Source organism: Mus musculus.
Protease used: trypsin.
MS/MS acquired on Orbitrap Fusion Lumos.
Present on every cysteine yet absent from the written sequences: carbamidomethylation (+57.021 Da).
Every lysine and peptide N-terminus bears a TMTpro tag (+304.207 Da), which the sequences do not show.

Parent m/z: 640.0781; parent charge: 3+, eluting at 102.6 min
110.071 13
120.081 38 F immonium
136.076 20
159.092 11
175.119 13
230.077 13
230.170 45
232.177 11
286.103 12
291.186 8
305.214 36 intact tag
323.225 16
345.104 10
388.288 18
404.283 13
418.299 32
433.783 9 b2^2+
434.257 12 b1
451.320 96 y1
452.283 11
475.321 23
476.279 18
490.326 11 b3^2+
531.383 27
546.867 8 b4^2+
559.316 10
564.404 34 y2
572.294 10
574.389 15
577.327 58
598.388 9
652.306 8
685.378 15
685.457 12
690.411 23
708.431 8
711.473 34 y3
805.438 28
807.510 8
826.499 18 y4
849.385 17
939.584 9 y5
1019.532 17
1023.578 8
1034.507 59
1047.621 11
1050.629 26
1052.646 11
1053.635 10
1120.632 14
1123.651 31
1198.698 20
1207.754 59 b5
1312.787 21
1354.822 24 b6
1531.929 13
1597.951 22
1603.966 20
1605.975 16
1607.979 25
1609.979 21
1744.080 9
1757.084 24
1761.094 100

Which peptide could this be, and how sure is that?
1. EKLLDFIK	very high

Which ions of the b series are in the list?
b1, b2, b3, b4, b5 and b6.

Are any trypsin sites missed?
Yes, 1: after K2.

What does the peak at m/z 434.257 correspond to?
m/z 434.257 corresponds to b1, i.e. the first residue (E), charge 1+.